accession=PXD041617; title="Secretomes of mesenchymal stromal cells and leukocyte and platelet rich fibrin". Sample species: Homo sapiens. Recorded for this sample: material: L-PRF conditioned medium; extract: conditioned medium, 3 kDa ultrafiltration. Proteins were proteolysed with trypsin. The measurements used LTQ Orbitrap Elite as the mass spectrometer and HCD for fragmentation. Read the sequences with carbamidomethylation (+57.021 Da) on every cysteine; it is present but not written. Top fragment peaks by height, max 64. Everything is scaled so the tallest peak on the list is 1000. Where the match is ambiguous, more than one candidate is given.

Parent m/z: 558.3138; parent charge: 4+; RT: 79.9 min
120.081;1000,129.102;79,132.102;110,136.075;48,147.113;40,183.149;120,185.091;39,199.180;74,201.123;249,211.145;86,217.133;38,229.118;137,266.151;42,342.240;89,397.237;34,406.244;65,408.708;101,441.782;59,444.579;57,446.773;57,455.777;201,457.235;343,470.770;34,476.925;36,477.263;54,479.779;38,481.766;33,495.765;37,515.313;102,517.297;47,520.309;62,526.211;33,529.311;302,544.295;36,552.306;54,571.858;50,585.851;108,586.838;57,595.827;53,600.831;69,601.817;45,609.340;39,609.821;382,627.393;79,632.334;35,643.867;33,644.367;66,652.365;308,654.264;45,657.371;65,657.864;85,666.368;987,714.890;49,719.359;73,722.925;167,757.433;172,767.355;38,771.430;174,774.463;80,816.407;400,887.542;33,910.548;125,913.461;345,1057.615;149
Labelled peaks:
147.113: y1 +K
517.297: y4 +EQL
632.334: y5 +D
719.359: y6 +S
816.407: y7 +P
408.708: y7++
913.461: y8 +P
457.235: y8++
627.393: b7
406.244: b9++ +PS
910.548: b10 +V
455.777: b10++
1057.615: b11 +F
529.311: b11++
585.851: b12++ +I
129.102: y1-H2O
211.145: b2-NH3
397.237: b9-H2O++
446.773: b10-H2O++
520.309: b11-H2O++
185.091: internal PS
201.123: internal TV
120.081: imm F
Possible sequences:
- VKGTVAAPSVFIFPPSDEQLK, 90%
PTMs: none | Molecular formula: C104H164N24O30 | Calculated mass: 2229.2045 Da | Explained intensity: 49% | Bond coverage: 11 of 20 | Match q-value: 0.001 | Precursor neutral mass: 2229.226 Da | Termini: one end was not made by the enzyme | Order not fixed by the main ion series: V1-A7, P8-S9, E18-L20